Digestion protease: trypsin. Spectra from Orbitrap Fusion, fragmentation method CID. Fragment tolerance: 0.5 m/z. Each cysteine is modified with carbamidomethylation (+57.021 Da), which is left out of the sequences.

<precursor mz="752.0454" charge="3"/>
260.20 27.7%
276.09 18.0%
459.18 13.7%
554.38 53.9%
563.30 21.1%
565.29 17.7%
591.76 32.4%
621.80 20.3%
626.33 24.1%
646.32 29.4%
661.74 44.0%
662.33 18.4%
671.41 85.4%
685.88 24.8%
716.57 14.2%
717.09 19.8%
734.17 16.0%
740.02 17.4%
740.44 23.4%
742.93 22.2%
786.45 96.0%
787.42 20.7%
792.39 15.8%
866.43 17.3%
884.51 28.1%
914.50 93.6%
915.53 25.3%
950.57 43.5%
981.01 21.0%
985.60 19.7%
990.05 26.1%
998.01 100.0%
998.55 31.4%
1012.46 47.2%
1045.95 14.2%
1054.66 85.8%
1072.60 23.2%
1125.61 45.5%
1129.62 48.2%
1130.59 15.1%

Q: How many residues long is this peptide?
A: It has 21 residues.

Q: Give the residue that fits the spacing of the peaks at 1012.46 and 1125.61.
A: The residue matching the gap of 113.15 is leucine or isoleucine (L/I), residue mass 113.08.

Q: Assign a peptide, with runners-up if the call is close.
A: FQSFSTSVQIGSAQDPTNVIK
Assignment confidence: near certain, 99%
Other possibilities: nothing close

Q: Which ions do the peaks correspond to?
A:
y2+ 260.20
b2+ 276.09
b10-H2O++ 554.38
b10++ 563.30
y11++ 565.29
b11++ 591.76
y12++ 621.80
b12-H2O++ 626.33
b13-H2O++ 661.74
y6+ 671.41
y13++ 685.88
y7+ 786.45
y7+ 13C 787.42
b15++ 792.39
b8-H2O+ 866.43
b8+ 884.51
y8+ 914.50
y8+ 13C 915.53
y19-H2O++ 981.01
y9+ 985.60
y19++ 990.05
b19++ 998.01
b9+ 1012.46
b20++ 1054.66
y10+ 1072.60
b10+ 1125.61
y11+ 1129.62
y11+ 13C 1130.59